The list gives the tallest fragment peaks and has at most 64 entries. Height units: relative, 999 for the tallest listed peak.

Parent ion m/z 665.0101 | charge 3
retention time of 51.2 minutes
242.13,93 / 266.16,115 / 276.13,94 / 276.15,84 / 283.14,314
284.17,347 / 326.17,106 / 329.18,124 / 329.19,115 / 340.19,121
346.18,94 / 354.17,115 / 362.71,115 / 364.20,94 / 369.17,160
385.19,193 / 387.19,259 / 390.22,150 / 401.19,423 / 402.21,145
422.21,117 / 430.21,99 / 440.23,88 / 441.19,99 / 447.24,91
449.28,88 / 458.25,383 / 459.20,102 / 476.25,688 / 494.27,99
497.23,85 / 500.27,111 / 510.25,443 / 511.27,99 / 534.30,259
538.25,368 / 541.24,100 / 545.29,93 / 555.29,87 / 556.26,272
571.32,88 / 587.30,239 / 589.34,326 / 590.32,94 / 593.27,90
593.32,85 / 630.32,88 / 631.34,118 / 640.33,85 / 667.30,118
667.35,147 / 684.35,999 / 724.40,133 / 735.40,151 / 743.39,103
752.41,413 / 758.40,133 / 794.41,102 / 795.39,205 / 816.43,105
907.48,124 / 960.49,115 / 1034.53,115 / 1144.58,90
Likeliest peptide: FAKEIYPGQFQPSLCHK
Certainty: almost certain
Modifications: none; Molecular formula: C93H137N23O24S; Mass error: +7.9 ppm; Explained intensity: 51%; Backbone bonds with an ion: 10 of 16; Precursor neutral mass: 1992.008 Da
What each peak is:
  284.17 y(2)
  387.19 y(3)
  500.27 y(4)
  587.30 y(5)
  684.35 y(6)
  1144.58 y(10)
  476.25 b(4)
  589.34 b(5)
  752.41 b(6)
  1034.53 b(9)
  266.16 y(2)-18
  369.17 y(3)-18
  794.41 y(7)-18
  795.39 y(7)-17
  458.25 b(4)-18
  571.32 b(5)-18
  724.40 a(6)
  283.14 internal PGQ
  430.21 internal PGQF
  534.30 internal KEIY
  538.25 internal PSLCH

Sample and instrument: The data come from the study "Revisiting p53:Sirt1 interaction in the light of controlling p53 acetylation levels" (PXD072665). Biological source: Homo sapiens. The proteins underwent trypsin digestion.